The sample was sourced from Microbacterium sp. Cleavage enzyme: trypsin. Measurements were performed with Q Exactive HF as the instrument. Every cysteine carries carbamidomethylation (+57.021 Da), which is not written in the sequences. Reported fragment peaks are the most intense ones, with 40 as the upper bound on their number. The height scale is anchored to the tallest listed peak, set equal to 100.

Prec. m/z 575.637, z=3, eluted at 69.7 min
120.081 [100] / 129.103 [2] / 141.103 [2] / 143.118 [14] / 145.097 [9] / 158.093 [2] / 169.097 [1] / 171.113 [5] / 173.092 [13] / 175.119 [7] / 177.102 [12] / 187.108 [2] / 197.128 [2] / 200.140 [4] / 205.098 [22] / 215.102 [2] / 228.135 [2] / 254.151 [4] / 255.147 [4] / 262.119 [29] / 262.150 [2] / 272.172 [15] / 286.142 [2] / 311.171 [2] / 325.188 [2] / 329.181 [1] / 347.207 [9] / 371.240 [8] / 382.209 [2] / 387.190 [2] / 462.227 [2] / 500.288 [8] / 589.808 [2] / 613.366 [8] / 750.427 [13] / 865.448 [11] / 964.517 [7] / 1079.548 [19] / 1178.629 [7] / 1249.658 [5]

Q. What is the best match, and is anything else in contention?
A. FGGLTAVDVDHLEVPR
Posterior probability: 0.99
Not ruled out: n/a

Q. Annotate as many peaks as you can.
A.
mz,ion
175.119,y1+
272.172,y2+
371.240,y3+
500.288,y4+
613.366,y5+
750.427,y6+
865.448,y7+
964.517,y8+
1079.548,y9+
1178.629,y10+
589.808,y10++
1249.658,y11+
205.098,b2+
262.119,b3+
158.093,y1-NH3+
255.147,y2-NH3+
177.102,a2+
143.118,int(GL-CO)
145.097,int(TA-CO)
171.113,int(GL)
173.092,int(TA)
187.108,int(VD-CO)
197.128,int(VP)
215.102,int(VD)
228.135,int(GGL)
286.142,int(AVD)
329.181,int(GGLT)
387.190,int(TAVD)
120.081,immonium F

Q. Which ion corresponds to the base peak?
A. m/z 120.081 is assigned as immonium F, that is, the immonium ion of phenylalanine.